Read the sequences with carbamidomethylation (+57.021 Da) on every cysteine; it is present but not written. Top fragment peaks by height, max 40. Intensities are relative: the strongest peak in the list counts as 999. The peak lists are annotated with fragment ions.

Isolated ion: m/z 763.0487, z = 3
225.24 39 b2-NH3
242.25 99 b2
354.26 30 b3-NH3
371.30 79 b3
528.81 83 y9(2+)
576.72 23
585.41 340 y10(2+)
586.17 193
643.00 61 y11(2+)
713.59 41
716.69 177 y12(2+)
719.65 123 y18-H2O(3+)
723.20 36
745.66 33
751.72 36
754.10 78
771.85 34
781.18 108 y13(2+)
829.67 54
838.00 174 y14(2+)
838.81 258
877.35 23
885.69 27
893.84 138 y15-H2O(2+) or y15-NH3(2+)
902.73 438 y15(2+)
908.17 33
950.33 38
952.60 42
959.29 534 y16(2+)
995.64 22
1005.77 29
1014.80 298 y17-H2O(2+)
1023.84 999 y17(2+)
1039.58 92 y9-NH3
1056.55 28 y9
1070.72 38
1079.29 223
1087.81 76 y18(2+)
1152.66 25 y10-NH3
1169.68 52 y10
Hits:
1. LQELENEFDLPTQNSPTRR [0.99]
Monoisotopic mass: 2286.1240 Da
Error: +0.1 ppm
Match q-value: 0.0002
Neutral mass: 2286.124 Da
Stretches of unproven order: P11-R19

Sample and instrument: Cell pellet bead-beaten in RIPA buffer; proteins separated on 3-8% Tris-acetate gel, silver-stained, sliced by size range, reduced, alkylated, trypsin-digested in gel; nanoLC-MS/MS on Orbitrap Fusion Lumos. The sample: run type: fraction series; organism: Candidatus Nanohaloarchaeum antarcticus with Halorubrum lacusprofundi (enrichment co-culture); material: cells (whole cell protein extract); extract: SDS-PAGE gel slice, in-gel trypsin digest; fraction: gel slice 95-175 kDa. The digestion used trypsin. Tandem mass spectra were obtained on Orbitrap Fusion Lumos. Low-resolution MS/MS; allow 0.5 m/z on fragment masses.